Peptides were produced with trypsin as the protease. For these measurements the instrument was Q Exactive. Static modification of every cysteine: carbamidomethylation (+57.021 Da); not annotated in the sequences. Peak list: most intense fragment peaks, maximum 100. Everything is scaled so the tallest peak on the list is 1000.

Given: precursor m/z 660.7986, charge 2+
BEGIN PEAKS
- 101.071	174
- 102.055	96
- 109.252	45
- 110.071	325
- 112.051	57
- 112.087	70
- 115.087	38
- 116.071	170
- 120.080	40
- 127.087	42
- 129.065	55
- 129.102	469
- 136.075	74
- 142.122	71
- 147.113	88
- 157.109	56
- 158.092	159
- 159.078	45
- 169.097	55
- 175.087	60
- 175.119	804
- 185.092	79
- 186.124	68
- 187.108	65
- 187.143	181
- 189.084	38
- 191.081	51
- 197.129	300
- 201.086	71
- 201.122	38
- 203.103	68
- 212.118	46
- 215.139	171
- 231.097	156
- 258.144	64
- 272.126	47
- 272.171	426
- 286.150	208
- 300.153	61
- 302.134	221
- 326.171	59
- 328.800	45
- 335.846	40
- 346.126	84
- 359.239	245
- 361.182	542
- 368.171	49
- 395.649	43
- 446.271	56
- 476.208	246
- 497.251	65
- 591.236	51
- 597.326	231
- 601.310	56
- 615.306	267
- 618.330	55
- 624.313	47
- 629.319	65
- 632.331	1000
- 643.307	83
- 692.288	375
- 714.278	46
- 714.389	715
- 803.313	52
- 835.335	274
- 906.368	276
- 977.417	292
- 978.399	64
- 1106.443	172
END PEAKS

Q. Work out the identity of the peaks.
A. y1 (175.12) | y3 (361.18) | y4 (476.21) | y5 (591.24) | y6 (692.29) | y7 (835.34) | y8 (906.37) | y9 (977.42) | y10 (1106.44) | b2 (215.14) | b6 (629.32) | y1-H2O (157.11) | y1-NH3 (158.09) | y2-H2O (286.15) | b2-H2O (197.13) | b3-H2O (326.17) | a2 (187.14) | int EAA (272.13) | int TEA (302.13) | immonium E (102.06) | immonium R-NH3 (112.09)

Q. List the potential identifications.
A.
1. LTEAAE[Methyl]TDDGER (0.90)

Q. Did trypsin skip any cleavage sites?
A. Missed cleavages: none.

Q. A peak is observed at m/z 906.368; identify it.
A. m/z 906.368 represents y8, namely the last 8 residues (AETDDGER), charge 1+.

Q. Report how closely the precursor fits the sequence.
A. A theoretical m/z of 660.7993 puts the error at -1.1 ppm.